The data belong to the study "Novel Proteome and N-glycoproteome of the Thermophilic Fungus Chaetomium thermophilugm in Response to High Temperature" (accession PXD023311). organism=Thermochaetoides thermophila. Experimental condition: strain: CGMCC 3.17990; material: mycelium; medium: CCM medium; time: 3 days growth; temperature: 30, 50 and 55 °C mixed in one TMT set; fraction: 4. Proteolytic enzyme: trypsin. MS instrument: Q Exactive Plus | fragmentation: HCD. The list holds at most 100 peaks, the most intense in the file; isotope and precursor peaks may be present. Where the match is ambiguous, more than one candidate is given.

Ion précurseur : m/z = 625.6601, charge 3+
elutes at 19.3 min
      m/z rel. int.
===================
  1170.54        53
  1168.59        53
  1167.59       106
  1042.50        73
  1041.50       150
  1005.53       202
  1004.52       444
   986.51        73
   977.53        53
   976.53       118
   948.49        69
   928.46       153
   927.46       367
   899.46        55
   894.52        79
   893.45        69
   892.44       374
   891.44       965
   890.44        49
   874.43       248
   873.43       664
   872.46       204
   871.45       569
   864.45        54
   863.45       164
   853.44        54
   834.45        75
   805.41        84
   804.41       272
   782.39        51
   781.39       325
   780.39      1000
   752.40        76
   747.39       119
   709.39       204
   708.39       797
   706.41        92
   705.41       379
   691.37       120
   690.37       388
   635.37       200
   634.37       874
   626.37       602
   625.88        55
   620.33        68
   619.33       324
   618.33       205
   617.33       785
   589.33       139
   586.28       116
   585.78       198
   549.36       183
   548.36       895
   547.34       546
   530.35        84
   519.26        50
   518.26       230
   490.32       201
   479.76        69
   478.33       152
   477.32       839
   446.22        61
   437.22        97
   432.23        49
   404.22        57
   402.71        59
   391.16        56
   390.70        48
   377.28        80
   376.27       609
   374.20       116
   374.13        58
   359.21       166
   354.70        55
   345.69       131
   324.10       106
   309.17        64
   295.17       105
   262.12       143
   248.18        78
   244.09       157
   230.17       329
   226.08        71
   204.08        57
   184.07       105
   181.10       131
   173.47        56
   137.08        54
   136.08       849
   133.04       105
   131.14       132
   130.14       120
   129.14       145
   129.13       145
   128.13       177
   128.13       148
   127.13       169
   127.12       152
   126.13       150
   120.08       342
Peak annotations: [(126.13, "tag reporter"), (127.12, "tag reporter"), (127.13, "tag reporter"), (128.13, "tag reporter"), (128.13, "tag reporter"), (129.13, "tag reporter"), (129.14, "tag reporter"), (130.14, "tag reporter"), (131.14, "tag reporter"), (133.04, "immonium C(cam)"), (136.08, "immonium Y"), (137.08, "immonium Y isotope"), (230.17, "intact tag"), (324.10, "internal YC(cam)"), (354.70, "y4++"), (359.21, "b1"), (376.27, "y1"), (377.28, "y1 isotope"), (477.32, "y2"), (478.33, "y2 isotope"), (530.35, "y3-H2O"), (548.36, "y3"), (549.36, "y3 isotope"), (619.33, "b3"), (620.33, "b3 isotope"), (690.37, "b4"), (691.37, "b4 isotope"), (708.39, "y4"), (709.39, "y4 isotope"), (747.39, "b5"), (804.41, "b6"), (805.41, "b6 isotope"), (853.44, "y5-H2O"), (863.45, "a7"), (864.45, "a7 isotope"), (871.45, "y5"), (872.46, "y5 isotope"), (873.43, "b7-H2O"), (874.43, "b7-H2O isotope"), (891.44, "b7"), (892.44, "b7 isotope"), (893.45, "b7 2nd isotope"), (976.53, "a8"), (977.53, "a8 isotope"), (986.51, "b8-H2O"), (1004.52, "b8"), (1005.53, "b8 isotope"), (1167.59, "b9"), (1168.59, "b9 isotope")]
Matches: {"(tmt)-EPYAGGSIYC(cam)ATK(tmt)": "very high, 99%"}
Modified residues: a TMT 6/10/11-plex tag on the N-terminus, carbamidomethylation on C10 and a TMT 6/10/11-plex tag on K13
Cleavages seen: 11 of 12
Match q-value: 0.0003